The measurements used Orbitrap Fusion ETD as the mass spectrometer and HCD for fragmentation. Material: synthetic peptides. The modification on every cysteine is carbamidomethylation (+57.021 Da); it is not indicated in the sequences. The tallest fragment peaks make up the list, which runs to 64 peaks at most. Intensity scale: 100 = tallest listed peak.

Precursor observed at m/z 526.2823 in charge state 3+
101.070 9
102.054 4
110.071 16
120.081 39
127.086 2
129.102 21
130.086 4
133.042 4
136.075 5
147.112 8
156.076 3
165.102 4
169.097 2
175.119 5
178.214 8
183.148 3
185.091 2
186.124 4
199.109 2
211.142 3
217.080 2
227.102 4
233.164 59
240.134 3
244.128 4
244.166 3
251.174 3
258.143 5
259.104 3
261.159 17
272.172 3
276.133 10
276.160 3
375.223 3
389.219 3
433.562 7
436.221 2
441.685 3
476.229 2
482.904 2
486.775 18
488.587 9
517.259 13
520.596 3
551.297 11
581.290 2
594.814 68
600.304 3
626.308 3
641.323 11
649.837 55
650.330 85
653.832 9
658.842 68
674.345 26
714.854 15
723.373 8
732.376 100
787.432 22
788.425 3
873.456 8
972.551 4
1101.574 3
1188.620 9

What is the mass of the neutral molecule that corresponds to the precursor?
1575.825 Da [(m/z − 1.00728) × 3].

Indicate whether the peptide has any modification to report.
No, nothing to report.

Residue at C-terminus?
The residue is lysine (K).

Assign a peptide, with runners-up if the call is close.
IFQSEGKIGNQVEK [99%]

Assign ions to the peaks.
{"immonium Q": 101.070, "immonium E": 102.054, "immonium F": 120.081, "y1-H2O": 129.102, "y1-NH3": 130.086, "y1": 147.112, "internal-GK": 186.124, "internal-SE": 217.080, "a2": 233.164, "y2-H2O": 258.143, "b2": 261.159, "internal-FQ": 276.133, "y3": 375.223, "b3": 389.219, "y9++": 486.775, "y13+++": 488.587, "y10++": 551.297, "y11++": 594.814, "y5-NH3": 600.304, "y12-H2O++": 649.837, "y12-NH3++": 650.330, "y12++": 658.842, "y6": 674.345, "y13-H2O++": 723.373, "y13++": 732.376, "y7": 787.432, "y7 iso1": 788.425, "y9": 972.551, "y10": 1101.574, "y11": 1188.620}